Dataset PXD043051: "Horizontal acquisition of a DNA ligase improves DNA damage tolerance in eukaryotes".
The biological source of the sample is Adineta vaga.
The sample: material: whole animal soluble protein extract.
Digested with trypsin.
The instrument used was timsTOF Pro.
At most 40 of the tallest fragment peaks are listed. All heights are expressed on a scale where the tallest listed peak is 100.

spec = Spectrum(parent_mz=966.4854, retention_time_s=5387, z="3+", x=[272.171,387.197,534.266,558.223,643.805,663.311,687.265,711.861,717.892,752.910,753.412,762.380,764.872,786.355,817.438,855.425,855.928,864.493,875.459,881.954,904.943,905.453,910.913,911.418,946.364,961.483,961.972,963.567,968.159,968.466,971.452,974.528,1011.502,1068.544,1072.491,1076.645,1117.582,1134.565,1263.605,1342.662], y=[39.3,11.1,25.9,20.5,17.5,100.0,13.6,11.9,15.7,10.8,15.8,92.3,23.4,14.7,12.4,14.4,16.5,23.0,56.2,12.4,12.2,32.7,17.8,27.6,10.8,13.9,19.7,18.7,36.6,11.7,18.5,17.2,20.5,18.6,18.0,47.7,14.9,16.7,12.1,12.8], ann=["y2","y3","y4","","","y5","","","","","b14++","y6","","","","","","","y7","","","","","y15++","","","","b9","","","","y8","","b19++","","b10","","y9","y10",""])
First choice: LLPARAP(ox)VQ(deam)IPMNSEEC(cam)VLVEFDPR, 0.50; LLP(ox)ARAPVQ(deam)IPMNSEEC(cam)VLVEFDPR, 0.45
Positional isomers that this scan does not fully resolve.
Neutral mass: 2896.434 Da